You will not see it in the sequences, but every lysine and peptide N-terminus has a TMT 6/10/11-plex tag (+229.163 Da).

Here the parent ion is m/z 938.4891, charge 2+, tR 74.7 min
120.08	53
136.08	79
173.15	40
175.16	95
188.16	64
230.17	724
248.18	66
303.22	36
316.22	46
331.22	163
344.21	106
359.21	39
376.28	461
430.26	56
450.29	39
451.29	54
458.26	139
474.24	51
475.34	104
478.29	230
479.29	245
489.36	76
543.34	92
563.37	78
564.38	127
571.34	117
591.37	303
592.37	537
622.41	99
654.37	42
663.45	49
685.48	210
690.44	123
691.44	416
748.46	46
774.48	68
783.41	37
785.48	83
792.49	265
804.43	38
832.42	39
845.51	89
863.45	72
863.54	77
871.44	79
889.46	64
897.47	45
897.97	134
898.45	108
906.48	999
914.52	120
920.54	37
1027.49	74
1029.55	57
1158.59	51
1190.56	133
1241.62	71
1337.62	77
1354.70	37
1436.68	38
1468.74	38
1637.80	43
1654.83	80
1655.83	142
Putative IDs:
  NNLM[Oxidation]EDEYFVK 90%
Mods: oxidation on M4
Molecular formula: C78[13C]8H132N16[15N]2O26S
Calculated mass: 1874.9490 Da
Error: +7.8 ppm
Share of listed intensity explained: 47%
Backbone bonds with an ion: 10 of 10
Protein: Protein transport protein SEC7, putative (PF3D7_1442900, Q8IL42)
Neutral mass: 1874.964 Da
Interpreted peaks: p-CH4SO(2+) at 906.48 | cleaved tag at 230.17 | y1 at 376.28 | b2 at 458.26 | y5 at 914.52 | b3 at 571.34 | b6-CH4SO at 898.45 | b1 at 344.21 | y2 at 475.34 | y3 at 622.41 | a3 at 543.34 | y4 at 785.48 | immonium Y at 136.08 | b9-CH4SO at 1337.62 | b7-CH4SO at 1027.49 | y8-CH4SO at 1241.62 | y6 at 1029.55 | a2 at 430.26 | immonium F at 120.08 | y7 at 1158.59 | a1 at 316.22 | b4-CH4SO at 654.37 | b10-CH4SO at 1436.68 | y10-CH4SO at 1468.74 | b5-CH4SO at 783.41 | y9-CH4SO at 1354.70

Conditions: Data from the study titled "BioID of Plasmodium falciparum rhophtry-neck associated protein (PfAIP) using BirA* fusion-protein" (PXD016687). The sample material stems from Plasmodium falciparum. The study characterises the rhoptry protein ARO and its interacting protein AIP in Plasmodium falciparum and their role in red blood cell invasion. Proximity biotinylation (DiQ-BioID) was used: parasites expressing PfAIP-2xFKBP-GFP and a mCherry-FRB-BirA* ligase were split into rapalog-treated and untreated cultures, biotinylated proteins were enriched and compared by TMT labelling. Sample conditions: material: schizont-infected erythrocytes; genotype: PfAIP-2xFKBP-GFP with mCherry-FRB-BirA* ligase; extract: streptavidin enrichment of biotinylated proteins; method: TMT labelling, nanoLC-MS/MS Q Exactive Plus, positive DDA; mixed samples: rapalog-treated and untreated. The peptides result from digestion with trypsin.